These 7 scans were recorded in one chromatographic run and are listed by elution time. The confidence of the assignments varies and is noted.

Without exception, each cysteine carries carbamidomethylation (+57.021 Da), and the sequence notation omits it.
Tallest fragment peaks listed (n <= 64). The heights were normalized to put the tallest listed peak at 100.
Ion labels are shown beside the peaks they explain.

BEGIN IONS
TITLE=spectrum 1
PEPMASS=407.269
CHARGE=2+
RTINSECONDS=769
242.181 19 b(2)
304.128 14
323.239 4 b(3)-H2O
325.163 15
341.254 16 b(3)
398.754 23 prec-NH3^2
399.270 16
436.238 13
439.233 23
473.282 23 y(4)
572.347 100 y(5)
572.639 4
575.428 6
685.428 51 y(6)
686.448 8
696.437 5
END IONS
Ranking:
1. KLVIQGR, 98%
PTMs: none; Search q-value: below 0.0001; Residues whose order the peaks leave open: I4-R7

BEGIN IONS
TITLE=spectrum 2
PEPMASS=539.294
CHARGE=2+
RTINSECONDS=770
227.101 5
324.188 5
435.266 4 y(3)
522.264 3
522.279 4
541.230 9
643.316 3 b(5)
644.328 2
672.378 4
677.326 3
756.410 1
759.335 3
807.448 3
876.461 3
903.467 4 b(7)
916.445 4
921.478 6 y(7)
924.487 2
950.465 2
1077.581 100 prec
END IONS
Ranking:
1. RDKNELFR, 90%
PTMs: none; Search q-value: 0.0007; From protein: TonB-linked outer membrane protein, SusC/RagA family (SAMN05444388_101374, A0A1M5GE35); Organism: Flavobacterium johnsoniae; Residues whose order the peaks leave open: D2-E5, L6-F7

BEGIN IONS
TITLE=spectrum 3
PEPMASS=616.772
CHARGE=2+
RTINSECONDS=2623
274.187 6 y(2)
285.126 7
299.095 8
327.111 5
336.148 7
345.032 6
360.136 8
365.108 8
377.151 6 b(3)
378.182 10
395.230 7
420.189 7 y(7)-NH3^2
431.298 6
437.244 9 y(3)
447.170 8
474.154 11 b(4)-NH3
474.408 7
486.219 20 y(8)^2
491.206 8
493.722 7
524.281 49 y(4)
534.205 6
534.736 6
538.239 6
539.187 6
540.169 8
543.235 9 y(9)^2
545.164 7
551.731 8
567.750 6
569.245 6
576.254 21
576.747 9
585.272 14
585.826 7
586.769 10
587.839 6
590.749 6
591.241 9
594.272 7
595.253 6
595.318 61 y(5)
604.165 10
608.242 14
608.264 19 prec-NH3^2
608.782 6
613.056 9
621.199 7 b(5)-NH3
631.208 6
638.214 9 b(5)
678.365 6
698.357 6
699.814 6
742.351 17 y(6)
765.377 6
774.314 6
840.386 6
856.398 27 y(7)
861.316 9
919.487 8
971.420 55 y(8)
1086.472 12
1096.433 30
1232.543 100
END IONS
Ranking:
1. FNDNM(+15.99)ASYVR, 99%
PTMs: oxidation on M5; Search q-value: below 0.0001; From protein: Outer membrane receptor proteins, mostly Fe transport (SAMN05444388_101690, A0A1M5H4G5); Organism: Flavobacterium johnsoniae; Residues whose order the peaks leave open: V9-R10

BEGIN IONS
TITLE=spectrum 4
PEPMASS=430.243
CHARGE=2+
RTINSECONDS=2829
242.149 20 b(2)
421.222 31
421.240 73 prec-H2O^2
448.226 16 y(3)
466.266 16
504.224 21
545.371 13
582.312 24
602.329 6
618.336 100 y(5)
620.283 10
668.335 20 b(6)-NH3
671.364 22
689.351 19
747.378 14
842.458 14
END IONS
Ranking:
1. QLGIWSR, 50%

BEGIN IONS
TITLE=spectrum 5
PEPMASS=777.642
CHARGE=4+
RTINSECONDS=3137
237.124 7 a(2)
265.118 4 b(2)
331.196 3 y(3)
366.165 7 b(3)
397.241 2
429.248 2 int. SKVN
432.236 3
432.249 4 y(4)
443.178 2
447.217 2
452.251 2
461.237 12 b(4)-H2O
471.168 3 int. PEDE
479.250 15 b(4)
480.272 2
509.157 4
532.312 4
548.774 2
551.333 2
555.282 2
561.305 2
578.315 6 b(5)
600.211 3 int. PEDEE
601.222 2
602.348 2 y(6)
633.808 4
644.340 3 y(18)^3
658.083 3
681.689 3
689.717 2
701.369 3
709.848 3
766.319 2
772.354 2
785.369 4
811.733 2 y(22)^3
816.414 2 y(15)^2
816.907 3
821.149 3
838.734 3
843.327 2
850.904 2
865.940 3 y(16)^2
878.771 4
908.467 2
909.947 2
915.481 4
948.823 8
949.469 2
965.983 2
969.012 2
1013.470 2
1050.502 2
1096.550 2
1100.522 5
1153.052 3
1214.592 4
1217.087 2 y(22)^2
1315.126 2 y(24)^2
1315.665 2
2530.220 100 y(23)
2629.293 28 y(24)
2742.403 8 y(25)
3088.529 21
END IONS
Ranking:
1. TYTIVPEDEEVTVSKVNEKDDNAVTPSK, 90%
PTMs: none; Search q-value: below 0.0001; From protein: Outer membrane lipoprotein-sorting protein (SAMN05444388_106153, A0A1M5Q2X5); Organism: Flavobacterium johnsoniae; Residues whose order the peaks leave open: T1-Y2, E7-E10, V11-T12, S14-N22, A23-V24, P26-K28

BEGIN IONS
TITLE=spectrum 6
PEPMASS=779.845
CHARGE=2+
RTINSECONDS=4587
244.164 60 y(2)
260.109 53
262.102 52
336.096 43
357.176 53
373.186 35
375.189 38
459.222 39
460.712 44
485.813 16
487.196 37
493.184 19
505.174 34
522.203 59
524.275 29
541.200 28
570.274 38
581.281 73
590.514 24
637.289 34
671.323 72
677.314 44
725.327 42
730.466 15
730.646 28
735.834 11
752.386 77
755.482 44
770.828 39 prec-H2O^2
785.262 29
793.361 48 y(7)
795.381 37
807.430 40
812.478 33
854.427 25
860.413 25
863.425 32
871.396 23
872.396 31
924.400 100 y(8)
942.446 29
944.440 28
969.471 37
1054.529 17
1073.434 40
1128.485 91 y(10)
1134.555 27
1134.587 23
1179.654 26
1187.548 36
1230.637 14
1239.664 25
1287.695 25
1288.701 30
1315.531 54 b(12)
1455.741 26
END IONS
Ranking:
1. MGELGFMGMM(+15.99)VDPK, 50%
2. MGELGFMGM(+15.99)MVDPK, 35%
The doubt is over which residue is modified.

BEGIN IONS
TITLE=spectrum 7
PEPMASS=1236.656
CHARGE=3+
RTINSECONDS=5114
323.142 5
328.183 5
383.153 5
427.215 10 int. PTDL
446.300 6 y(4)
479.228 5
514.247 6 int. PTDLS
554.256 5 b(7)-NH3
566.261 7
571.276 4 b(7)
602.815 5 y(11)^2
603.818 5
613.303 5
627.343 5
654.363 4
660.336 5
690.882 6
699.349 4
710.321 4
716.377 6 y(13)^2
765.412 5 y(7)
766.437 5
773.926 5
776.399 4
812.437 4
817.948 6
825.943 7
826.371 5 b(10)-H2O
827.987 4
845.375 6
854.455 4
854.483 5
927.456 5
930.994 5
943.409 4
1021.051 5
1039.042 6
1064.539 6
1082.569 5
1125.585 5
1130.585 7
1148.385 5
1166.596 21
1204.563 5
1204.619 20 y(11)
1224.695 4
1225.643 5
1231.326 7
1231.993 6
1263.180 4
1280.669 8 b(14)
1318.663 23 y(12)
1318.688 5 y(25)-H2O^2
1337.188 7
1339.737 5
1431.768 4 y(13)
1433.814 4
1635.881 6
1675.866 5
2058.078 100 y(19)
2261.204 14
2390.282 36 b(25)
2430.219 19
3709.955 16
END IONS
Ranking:
1. GAGTINGSDAPLILVDGVPTDLSLINPNDIATM(+15.99)SVLK, 60%

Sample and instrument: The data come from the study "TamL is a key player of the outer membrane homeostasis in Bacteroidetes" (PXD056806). Taxonomy: Flavobacterium johnsoniae. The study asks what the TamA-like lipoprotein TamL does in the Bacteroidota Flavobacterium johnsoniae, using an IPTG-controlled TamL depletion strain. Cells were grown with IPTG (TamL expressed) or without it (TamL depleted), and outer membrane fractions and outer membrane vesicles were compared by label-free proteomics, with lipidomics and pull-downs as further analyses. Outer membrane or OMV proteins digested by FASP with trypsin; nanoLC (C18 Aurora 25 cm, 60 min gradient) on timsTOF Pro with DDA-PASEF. The sample: medium: CYE medium. Proteins were cut into peptides with trypsin. Acquired on timsTOF Pro.